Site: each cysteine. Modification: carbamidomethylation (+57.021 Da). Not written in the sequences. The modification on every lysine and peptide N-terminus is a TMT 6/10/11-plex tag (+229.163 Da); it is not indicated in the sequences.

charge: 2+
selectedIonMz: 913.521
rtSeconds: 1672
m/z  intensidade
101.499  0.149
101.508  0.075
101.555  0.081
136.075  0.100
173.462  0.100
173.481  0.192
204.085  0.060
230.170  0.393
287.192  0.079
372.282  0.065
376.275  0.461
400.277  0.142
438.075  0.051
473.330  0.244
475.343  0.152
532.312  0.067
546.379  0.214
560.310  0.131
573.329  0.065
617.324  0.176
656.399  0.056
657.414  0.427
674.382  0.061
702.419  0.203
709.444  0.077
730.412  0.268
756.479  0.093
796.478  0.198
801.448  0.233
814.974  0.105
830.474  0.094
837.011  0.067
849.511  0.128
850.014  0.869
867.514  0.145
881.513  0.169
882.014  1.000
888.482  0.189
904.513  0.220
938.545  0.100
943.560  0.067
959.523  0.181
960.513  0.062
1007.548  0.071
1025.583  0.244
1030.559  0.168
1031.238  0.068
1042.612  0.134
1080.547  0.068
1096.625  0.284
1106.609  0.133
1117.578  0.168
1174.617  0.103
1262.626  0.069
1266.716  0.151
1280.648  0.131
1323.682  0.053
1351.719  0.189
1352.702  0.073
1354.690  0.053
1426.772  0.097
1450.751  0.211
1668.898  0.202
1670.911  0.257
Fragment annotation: 376.275 y1+, 475.343 y2+, 546.379 y3+, 709.444 y4+, 796.478 y5+, 867.514 y6+, 938.545 y7+, 1025.583 y8+, 1096.625 y9+, 1266.716 y11+, 1426.772 y12+, 287.192 b1+, 400.277 b2+, 560.310 b3+, 617.324 b4+, 730.412 b5+, 801.448 b6+, 888.482 b7+, 959.523 b8+, 1030.559 b9+, 1117.578 b10+, 1280.648 b11+, 1450.751 b13+, 849.511 y6-H2O+, 1262.626 b11-H2O+, 372.282 a2+, 532.312 a3+, 702.419 a5+, 904.513 p-H2O++, 136.075 Imm-Y, 230.170 whole tag
Assignment: GLCGIASAASYAVK (99%)
PTMs: only the fixed ones
Calculated mass: 1825.0174 Da
Matched intensity: 50%
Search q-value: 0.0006
Neutral mass: 1825.027 Da
Stretches of unproven order: none

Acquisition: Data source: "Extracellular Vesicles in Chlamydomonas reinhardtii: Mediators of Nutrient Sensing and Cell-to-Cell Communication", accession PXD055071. The sample is from Chlamydomonas reinhardtii. Sample details: material: extracellular vesicles from culture medium. The protease used was trypsin. Acquisition: HCD on Orbitrap Fusion.